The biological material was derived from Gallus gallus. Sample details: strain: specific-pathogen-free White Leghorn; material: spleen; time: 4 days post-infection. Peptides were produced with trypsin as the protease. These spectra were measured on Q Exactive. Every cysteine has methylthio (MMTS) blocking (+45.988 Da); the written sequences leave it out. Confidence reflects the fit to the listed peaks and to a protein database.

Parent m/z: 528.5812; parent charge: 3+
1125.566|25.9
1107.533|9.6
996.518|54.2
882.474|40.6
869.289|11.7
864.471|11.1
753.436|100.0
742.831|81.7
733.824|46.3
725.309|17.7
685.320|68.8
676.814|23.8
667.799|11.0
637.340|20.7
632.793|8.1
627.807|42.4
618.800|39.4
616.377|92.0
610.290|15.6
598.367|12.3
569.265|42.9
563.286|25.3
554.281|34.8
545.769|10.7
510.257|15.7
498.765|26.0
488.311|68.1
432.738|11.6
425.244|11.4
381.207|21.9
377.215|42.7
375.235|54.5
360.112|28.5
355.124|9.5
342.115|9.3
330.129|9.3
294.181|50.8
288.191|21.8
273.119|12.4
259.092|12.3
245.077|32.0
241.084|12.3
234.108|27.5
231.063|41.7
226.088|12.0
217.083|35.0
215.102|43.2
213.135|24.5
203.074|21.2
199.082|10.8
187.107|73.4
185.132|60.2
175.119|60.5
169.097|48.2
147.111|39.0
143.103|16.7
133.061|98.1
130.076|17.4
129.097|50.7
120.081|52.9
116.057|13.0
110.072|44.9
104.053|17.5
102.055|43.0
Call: VDDEENEHQLSLR - high, 99%
Chemical formula: C64H102N20O27 | Cleavages seen: 10 of 12 | Observed mass: 1582.722 Da
Fragment annotation:
102.055,immonium E
110.072,immonium H
175.119,y1
187.107,a2
215.102,b2
217.083,int. DE-28
231.063,int. DD
245.077,int. DE
259.092,int. EE
330.129,b3
375.235,y3
432.738,y7-18(2+)
498.765,y8(2+)
554.281,y9-18(2+)
563.286,y9(2+)
598.367,y5-18
616.377,y5
618.800,y10-18(2+)
627.807,y10(2+)
676.814,y11-17(2+)
685.320,y11(2+)
733.824,y12-18(2+)
742.831,y12(2+)
753.436,y6
864.471,y7-18
882.474,y7
996.518,y8
1125.566,y9